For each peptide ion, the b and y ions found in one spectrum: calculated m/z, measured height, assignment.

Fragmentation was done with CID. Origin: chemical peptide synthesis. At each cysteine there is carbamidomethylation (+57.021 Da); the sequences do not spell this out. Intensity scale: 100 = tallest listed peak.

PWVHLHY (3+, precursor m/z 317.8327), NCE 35
182.0812 47 y1
260.6370 27 b4++
284.1393 9 b2
285.1452 8 y4++
334.6794 14 y5++
383.2078 3 b3
385.7085 100 b6++
427.7190 70 y6++
432.2242 19 y3
520.2667 18 b4
569.2831 10 y4
633.3508 7 b5

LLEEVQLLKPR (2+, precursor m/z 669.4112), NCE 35
227.1754 10 b2
272.1717 65 y2
356.2180 8 b3
377.7503 2 y6++
400.2667 97 y3
427.2845 7 y7++
485.2606 16 b4
491.8058 24 y8++
513.3508 62 y4
533.8290 5 b9++
556.3271 100 y9++
582.3553 5 b10++
584.3290 18 b5
612.8691 31 y10++
626.4348 63 y5
712.3876 19 b6
754.4934 96 y6
825.4716 44 b7
853.5618 46 y7
938.5557 48 b8
982.6044 33 y8
1066.6506 4 b9
1111.6470 45 y9
1163.7035 3 b10
1224.7311 2 y10

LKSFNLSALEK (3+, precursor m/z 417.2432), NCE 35
147.1128 3 y1
230.6419 9 y4++
242.1863 4 b2
274.1579 16 y5++
276.1554 4 y2
295.6685 20 b5++
329.2183 7 b3
330.7000 11 y6++
352.2105 58 b6++
387.7214 20 y7++
389.2395 35 y3
395.7265 32 b7++
431.2451 4 b8++
460.2766 60 y4
461.2556 16 y8++
476.2867 11 b4
487.7871 3 b9++
504.7717 4 y9++
547.3086 100 y5
552.3084 10 b10++
568.8192 3 y10++
590.3297 55 b5
660.3926 16 y6
703.4138 15 b6
774.4356 2 y7
790.4457 1 b7

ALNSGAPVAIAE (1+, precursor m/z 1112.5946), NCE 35
403.2187 1 y4
514.2620 4 b6
599.3399 61 y6
670.3770 6 y7
710.3832 20 b8
727.3985 3 y8
781.4203 23 b9
814.4305 4 y9
894.5043 100 b10
928.4734 8 y10
965.5414 48 b11
1041.5575 2 y11

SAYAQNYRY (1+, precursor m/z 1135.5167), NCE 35
393.1768 5 b4
501.2456 16 y3
521.2354 5 b5
615.2885 5 y4
635.2784 11 b6
743.3471 11 y5
798.3417 21 b7
814.3842 16 y6
954.4428 100 b8
977.4476 11 y7
1048.4846 5 y8

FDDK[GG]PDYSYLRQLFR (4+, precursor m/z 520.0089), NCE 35
175.1190 1 y1
263.1026 8 b2
282.1686 1 y4++
310.6374 5 b4++
322.1874 1 y2
332.5310 3 y7+++
359.1638 6 b5++
360.2192 4 y5++
361.5417 4 y8+++
378.1296 7 b3
415.8961 3 y9+++
416.6772 31 b6++
435.2714 2 y3
454.2385 6 y10+++
486.5894 100 y11+++
498.2089 36 b7++
505.5685 6 b11+++
541.8089 45 y8++
548.2547 2 b12+++
563.3300 2 y4
567.3020 20 y12+++
605.6443 40 y13+++
620.2675 23 b4
623.2566 51 b9++
634.9722 6 b14+++
643.9866 19 y14+++
679.7986 8 b10++
680.8541 28 y10++
729.3804 22 y11++
832.3472 4 b6

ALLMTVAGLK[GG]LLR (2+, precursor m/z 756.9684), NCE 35
288.2030 12 y2
298.2125 8 b3
401.2871 19 y3
429.2530 4 b4
442.7874 2 y7++
530.3007 7 b5
542.8455 3 y9++
608.3657 21 y10++
613.3705 2 b11++
629.3691 10 b6
643.4250 41 y4
664.9078 20 y11++
669.9125 2 b12++
700.4062 19 b7
721.4498 9 y12++
813.5305 100 y6
870.5117 8 b9
884.5676 89 y7
983.6360 29 y8
1084.6837 34 y9
1112.6497 9 b10
1215.7242 8 y10
1225.7336 8 b11
1328.8082 1 y11
1338.8177 15 b12

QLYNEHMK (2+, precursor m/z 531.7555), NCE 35
242.1499 20 b2
278.1533 21 y2
329.6525 2 y5++
405.2133 9 b3
411.1842 20 y6++
415.2122 20 y3
458.7027 6 b7++
467.7262 9 y7++
519.2562 4 b4
544.2548 12 y4
648.2988 4 b5
658.2977 26 y5
785.3577 13 b6
821.3610 100 y6
916.3982 14 b7
934.4451 6 y7

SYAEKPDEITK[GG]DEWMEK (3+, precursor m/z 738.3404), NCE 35
251.1026 10 b2
276.1554 6 y2
322.1397 7 b3
407.1959 13 y3
451.1823 10 b4
460.7034 1 b8++
540.2449 18 y7++
567.7693 6 b10++
579.2773 4 b5
590.7688 61 y8++
593.2752 20 y4
647.3108 24 y9++
676.3301 2 b6
688.8383 13 b11++
711.8321 11 y10++
722.3178 18 y5
746.3517 2 b12++
769.3456 1 y11++
791.3570 12 b7
810.8730 9 b13++
817.8719 26 y12++
837.3447 47 y6
881.9194 26 y13++
903.9127 10 b14++
920.3996 23 b8
946.4407 28 y14++
969.4329 14 b15++
981.9593 100 y15++
1033.4836 42 b9
1063.4910 3 y16++
1079.4827 17 y7
1134.5314 11 b10
1180.5303 14 y8
1293.6144 1 y9
1634.7367 2 y12

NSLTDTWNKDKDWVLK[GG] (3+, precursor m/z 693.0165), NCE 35
202.0822 2 b2
261.1557 35 y1
315.1663 9 b3
374.2398 30 y2
416.2140 4 b4
451.7584 1 y6++
473.3082 6 y3
509.2718 2 y7++
531.2409 2 b5
573.3193 2 y8++
588.2700 2 b10++
630.3408 5 y9++
632.2886 3 b6
652.3175 6 b11++
659.3875 8 y4
709.8309 10 b12++
723.3804 6 y10++
774.4145 14 y5
802.8706 11 b13++
818.3679 3 b7
831.4177 18 y12++
852.4048 24 b14++
881.9416 57 y13++
902.5094 2 y6
908.9468 100 b15++
932.4108 2 b8
938.4836 40 y14++
981.9996 9 y15++
1060.5059 1 b9
1175.5327 2 b10

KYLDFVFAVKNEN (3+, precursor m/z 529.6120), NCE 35
252.6243 1 y4++
262.1034 1 y2
302.1585 12 y5++
334.1761 2 b5++
337.6770 21 y6++
376.1463 4 y3
383.7103 26 b6++
405.2496 2 b3
411.2112 81 y7++
457.2445 54 b7++
460.7455 4 y8++
492.7631 53 b8++
504.2412 52 y4
520.2766 17 b4
542.2973 34 b9++
591.7931 1 y10++
603.3097 89 y5
606.3448 5 b10++
648.3351 1 y11++
663.3663 7 b11++
667.3450 41 b5
674.3468 52 y6
727.8876 100 b12++
729.8668 5 y12++
766.4134 92 b6
821.4152 30 y7
913.4818 22 b7
984.5189 14 b8
1083.5874 3 b9

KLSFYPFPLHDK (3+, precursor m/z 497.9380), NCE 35
262.1397 2 y2
305.1714 22 y5++
320.1787 1 b5++
368.7050 35 b6++
399.1987 4 y3
427.2320 23 y7++
442.2393 5 b7++
476.2867 8 b4
490.7657 1 b8++
508.7636 1 y8++
512.2827 4 y4
609.3355 100 y5
615.8372 2 b10++
625.8138 6 y10++
639.3501 52 b5
673.3506 5 b11++
682.3559 16 y11++
736.4028 6 b6
756.4039 7 y6
853.4567 9 y7
883.4713 10 b7